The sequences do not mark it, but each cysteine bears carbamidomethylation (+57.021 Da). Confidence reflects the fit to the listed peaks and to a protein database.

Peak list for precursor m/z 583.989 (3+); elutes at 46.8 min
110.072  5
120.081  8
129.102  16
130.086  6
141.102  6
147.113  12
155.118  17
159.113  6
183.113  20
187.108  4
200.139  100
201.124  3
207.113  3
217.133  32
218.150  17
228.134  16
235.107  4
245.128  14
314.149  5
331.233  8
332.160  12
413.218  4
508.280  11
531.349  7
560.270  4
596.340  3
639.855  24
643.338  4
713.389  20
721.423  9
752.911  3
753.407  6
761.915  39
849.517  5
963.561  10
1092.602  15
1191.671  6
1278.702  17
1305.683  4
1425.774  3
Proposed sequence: NLPFSVENKW(kyn)SLLAK, probability 0.90
PTMs: oxidation to kynurenine on W10
Elemental formula: C81H128N20O23
Explained intensity: 88%
Bonds covered: 12 of 14
From protein: Cytochrome c oxidase subunit 7C, mitochondrial (COX7C, P15954)
Residues: 26-40
Taxon: Homo sapiens
Measured neutral mass: 1748.945 Da
Stretches of unproven order: N1-L2, S11-L12
Peaks accounted for: imm F = 120.081, y1-H2O = 129.102, y1-NH3 = 130.086, y1 = 147.113, int(SV-CO) = 159.113, int(SV) = 187.108, a2 = 200.139, y2-NH3 = 201.124, int(FS-CO) = 207.113, int(PF-CO) = 217.133, y2 = 218.150, b2 = 228.134, int(FS) = 235.107, int(PF) = 245.128, int(PFS-H2O) = 314.149, y3 = 331.233, int(PFS) = 332.160, y13³⁺ = 508.280, y5 = 531.349, int(PFSVE) = 560.270, y10²⁺ = 596.340, y11²⁺ = 639.855, y12²⁺ = 713.389, y6 = 721.423, y13-H2O²⁺ = 752.911, y13-NH3²⁺ = 753.407, y13²⁺ = 761.915, y7 = 849.517, y8 = 963.561, y9 = 1092.602, y10 = 1191.671, y11 = 1278.702, y12 = 1425.774

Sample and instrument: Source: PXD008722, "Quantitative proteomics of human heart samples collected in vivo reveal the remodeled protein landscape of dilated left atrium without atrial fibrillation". The sample derives from Homo sapiens. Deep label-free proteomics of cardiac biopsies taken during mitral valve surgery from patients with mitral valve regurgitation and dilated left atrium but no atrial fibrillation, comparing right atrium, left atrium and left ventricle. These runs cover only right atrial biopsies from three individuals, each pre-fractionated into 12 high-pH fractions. The sample: material: right atrium biopsy; clinical group: mitral valve regurgitation; fraction: 6. Protease for the digest: trypsin. Instrument and fragmentation method: Q Exactive, HCD.